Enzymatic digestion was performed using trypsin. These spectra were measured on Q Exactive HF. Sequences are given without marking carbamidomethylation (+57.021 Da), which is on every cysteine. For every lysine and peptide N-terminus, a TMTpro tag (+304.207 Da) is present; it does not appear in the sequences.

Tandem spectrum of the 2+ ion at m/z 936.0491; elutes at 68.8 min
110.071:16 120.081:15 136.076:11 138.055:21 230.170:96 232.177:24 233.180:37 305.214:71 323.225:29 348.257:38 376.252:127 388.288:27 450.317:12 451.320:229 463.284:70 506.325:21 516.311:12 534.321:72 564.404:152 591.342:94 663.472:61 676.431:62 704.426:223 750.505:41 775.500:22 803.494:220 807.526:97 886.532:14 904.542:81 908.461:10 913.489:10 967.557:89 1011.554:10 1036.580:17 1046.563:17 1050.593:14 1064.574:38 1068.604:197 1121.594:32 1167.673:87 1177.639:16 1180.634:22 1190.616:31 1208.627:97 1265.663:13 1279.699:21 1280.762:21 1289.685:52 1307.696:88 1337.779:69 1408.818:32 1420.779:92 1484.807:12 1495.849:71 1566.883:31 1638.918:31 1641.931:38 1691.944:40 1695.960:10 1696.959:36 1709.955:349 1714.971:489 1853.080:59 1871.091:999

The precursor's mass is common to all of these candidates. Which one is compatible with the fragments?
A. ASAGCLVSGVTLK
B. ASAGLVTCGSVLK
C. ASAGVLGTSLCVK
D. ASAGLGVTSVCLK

Best fit: B

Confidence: secure
Annotation:
451.320 → y(1)
564.404 → y(2)
663.472 → y(3)
750.505 → y(4)
807.526 → y(5)
967.557 → y(6)
1068.604 → y(7)
1167.673 → y(8)
1280.762 → y(9)
1337.779 → y(10)
1408.818 → y(11)
1495.849 → y(12)
376.252 → b(1)
463.284 → b(2)
534.321 → b(3)
591.342 → b(4)
704.426 → b(5)
803.494 → b(6)
904.542 → b(7)
1064.574 → b(8)
1121.594 → b(9)
1208.627 → b(10)
1307.696 → b(11)
1420.779 → b(12)
1050.593 → y(7)-H2O
516.311 → b(3)-H2O
886.532 → b(7)-H2O
1046.563 → b(8)-H2O
1190.616 → b(10)-H2O
1289.685 → b(11)-H2O
348.257 → a(1)
506.325 → a(3)
676.431 → a(5)
775.500 → a(6)
1036.580 → a(8)
1180.634 → a(10)
1279.699 → a(11)
1871.091 → parent
305.214 → intact tag